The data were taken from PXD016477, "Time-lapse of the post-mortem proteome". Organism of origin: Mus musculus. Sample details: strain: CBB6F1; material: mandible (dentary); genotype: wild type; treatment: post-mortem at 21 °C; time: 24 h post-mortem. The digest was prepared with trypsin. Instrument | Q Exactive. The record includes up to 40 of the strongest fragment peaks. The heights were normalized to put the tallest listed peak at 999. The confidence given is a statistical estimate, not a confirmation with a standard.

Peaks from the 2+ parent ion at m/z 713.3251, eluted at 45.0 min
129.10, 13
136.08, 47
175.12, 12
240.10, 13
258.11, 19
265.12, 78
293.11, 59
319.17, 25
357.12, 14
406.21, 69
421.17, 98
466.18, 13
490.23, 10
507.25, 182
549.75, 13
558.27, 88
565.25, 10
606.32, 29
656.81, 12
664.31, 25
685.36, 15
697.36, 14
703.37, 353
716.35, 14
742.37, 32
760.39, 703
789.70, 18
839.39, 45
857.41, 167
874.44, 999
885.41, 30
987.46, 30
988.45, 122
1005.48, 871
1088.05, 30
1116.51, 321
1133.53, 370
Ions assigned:
y9: 874.44
y10: 1005.48
y8: 760.39
y11: 1133.53
y7: 703.37
y11-NH3: 1116.51
y5: 507.25
y9-NH3: 857.41
y10-NH3: 988.45
b3: 421.17
y11-H2O++: 558.27
a2: 265.12
y4: 406.21
b2: 293.11
Imm-Y: 136.08
y10-H2O: 987.46
y6: 606.32
y3: 319.17
internal-EQ: 258.11
y7-H2O: 685.36
internal-EQ-H2O: 240.10
y1: 175.12
y5-NH3: 490.23
Shortlist: {"YEQMNGPVTSGSR": "99%"}
PTMs: none | Molecular formula: C58H92N18O22S | Bonds covered: 10 of 12 | Taxon: Mus musculus | Peptide ends: one end was not made by the enzyme